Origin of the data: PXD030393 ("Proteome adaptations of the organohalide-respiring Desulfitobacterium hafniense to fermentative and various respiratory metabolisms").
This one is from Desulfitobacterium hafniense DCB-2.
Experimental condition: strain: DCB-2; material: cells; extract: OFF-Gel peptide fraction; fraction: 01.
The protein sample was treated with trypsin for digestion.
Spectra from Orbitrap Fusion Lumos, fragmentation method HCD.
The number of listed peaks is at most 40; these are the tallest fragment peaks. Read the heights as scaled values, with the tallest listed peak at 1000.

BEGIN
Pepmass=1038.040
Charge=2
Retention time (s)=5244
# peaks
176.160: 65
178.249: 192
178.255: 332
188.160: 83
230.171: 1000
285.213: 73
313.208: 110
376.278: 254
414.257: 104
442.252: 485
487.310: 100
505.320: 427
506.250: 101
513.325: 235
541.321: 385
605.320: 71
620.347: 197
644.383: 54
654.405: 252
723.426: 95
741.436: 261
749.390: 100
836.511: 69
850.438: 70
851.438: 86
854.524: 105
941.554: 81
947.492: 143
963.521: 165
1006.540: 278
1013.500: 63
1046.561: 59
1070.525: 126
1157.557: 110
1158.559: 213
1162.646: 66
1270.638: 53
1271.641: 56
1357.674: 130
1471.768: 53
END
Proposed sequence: (tmt)-M(ox)EVISLSGYTEDEK(tmt) (99%)
Modifications: a TMT 6/10/11-plex tag on the N-terminus, oxidation on M1 and a TMT 6/10/11-plex tag on K14
Elemental formula: C84[13C]8H149N17[15N]2O32S
Monoisotopic mass: 2074.0546 Da
Share of listed intensity explained: 64%
Bond coverage: 12 of 13
Source protein: Lon protease (lon, B8FVH1)
Residues: 483-496
Taxon: Desulfitobacterium hafniense
Observed mass: 2074.065 Da
Residues the ladder does not order: M1-E2
Fragment ions: cleaved tag at 230.171, y1 at 376.278, b2-CH4SO at 442.252, y2-H2O at 487.310, y2 at 505.320, b2 at 506.250, b3-CH4SO at 541.321, b3 at 605.320, y3 at 620.347, b4-CH4SO at 654.405, b5-CH4SO at 741.436, y4 at 749.390, y5 at 850.438, b6-CH4SO at 854.524, b7-CH4SO at 941.554, y6 at 1013.500, y7 at 1070.525, y8 at 1157.557, y9 at 1270.638, y9 M+1 at 1271.641, y10 at 1357.674